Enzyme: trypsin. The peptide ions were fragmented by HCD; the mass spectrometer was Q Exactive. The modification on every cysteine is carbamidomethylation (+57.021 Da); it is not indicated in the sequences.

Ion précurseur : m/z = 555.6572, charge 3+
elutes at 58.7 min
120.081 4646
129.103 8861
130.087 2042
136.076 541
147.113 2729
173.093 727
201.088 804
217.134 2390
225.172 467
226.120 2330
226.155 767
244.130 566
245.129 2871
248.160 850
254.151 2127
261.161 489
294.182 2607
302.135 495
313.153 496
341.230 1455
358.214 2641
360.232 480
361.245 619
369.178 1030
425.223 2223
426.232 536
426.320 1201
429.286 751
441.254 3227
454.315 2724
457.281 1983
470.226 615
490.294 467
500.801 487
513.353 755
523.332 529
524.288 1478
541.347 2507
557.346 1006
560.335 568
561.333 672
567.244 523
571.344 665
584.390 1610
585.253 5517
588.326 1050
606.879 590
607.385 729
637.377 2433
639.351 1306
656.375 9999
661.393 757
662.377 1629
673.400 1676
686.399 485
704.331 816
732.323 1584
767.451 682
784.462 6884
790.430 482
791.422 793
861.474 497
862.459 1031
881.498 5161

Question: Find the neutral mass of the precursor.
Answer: 1663.950 Da [(m/z − 1.00728) × 3].

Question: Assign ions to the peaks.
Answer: b6 at 656.38 | y1-H2O at 129.10 | b7 at 784.46 | y7 at 881.50 | immonium F at 120.08 | y7++ at 441.25 | internal-PF at 245.13 | y1 at 147.11 | b4 at 454.32 | internal-PFL at 358.21 | y2 at 294.18 | b5 at 541.35 | y5 at 637.38 | internal-PF-CO at 217.13 | y3 at 425.22 | y1-NH3 at 130.09 | internal-PFLV at 457.28 | y4 at 524.29 | b3 at 341.23 | b6-NH3 at 639.35 | a4 at 426.32 | internal-PFLVM at 588.33 | internal-KP at 226.16 | a5 at 513.35 | b7-NH3 at 767.45 | b10++ at 571.34 | internal-DK at 244.13 | b5-H2O at 523.33 | internal-FL at 261.16 | b12++ at 686.40 | internal-FLV at 360.23

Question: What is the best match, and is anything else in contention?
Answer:
  RLALSDKPFLVMFK, 99%

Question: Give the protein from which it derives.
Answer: Kunitz trypsin inhibitor 4 (KTI4, Q8RXD5, Arabidopsis thaliana), residues 190 to 203 (not unique: other genes encoding it, 3).